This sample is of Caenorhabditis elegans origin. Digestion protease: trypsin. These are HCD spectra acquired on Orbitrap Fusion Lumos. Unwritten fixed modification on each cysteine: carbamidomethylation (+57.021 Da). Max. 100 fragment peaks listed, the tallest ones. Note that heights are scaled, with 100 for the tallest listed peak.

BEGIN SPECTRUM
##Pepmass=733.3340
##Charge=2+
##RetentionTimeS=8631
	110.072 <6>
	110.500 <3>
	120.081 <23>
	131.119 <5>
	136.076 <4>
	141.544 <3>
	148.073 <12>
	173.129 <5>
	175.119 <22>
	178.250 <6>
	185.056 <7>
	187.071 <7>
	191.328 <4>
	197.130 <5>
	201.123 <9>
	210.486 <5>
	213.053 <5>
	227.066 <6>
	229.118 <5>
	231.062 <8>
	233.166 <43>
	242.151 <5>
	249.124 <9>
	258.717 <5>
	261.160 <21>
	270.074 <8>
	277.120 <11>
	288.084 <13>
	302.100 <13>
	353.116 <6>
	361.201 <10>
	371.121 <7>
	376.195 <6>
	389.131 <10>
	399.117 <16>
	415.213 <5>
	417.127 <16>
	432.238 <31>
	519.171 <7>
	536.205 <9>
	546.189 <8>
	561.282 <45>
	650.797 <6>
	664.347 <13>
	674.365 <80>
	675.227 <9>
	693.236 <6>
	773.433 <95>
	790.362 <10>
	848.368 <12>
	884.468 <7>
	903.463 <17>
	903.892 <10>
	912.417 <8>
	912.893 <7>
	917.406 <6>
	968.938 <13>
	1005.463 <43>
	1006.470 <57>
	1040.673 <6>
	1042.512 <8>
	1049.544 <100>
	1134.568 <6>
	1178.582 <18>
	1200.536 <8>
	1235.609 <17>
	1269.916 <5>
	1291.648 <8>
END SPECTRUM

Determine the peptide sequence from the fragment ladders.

The precursor ion at m/z 733.3340 carries charge 2+, so its neutral mass is 1464.653 Da.

y fragments, read from the C-terminus, starting with one water and one proton (19.018):
y1 175.119: +156.101 = R
y2 361.201: +186.082 = W
y3 432.238: +71.037 = A
y4 561.282: +129.044 = E
y5 674.365: +113.083 = L/I
y6 773.433: +99.068 = V
y8 1049.544: +276.111 = a gap that fits E + F (order open)
y9 1178.582: +129.038 = E
y10 1235.609: +57.027 = G
MH+ - last y ion: 230.05 = possibly D + D

The b series goes from the N-terminus, and its starting value is a proton (1.007):
b2 231.062: +230.055 = possibly D + D
b3 288.084: +57.022 = G
b4 417.127: +129.043 = E
b6 693.236: +276.109 = a gap that fits E + F (order open)

What the steps support is {230.055}GE{276.109}VLEAWR; they leave the rest open. L = Leu or Ile.

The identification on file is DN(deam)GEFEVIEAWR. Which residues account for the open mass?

230.055: DN(deam), 230.054 by calculation
276.109: FE, 276.111 by calculation
Whole peptide: calculated 1464.652 Da, measured 1464.653.

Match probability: 98%
Peak labels: 175.119 y1, 361.201 y2, 432.238 y3, 561.282 y4, 674.365 y5, 773.433 y6, 1049.544 y8, 1178.582 y9, 1235.609 y10, 231.062 b2, 288.084 b3, 417.127 b4, 693.236 b6, 415.213 y3-NH3, 884.468 y7-H2O, 213.053 b2-H2O, 270.074 b3-H2O, 399.117 b4-H2O, 546.189 b5-H2O, 675.227 b6-H2O, 389.131 a4, 187.071 GE internal, 201.123 EV-CO internal, 229.118 EV internal, 249.124 EF-CO internal, 277.120 EF internal, 302.100 N(deam)GE internal, 120.081 Imm-F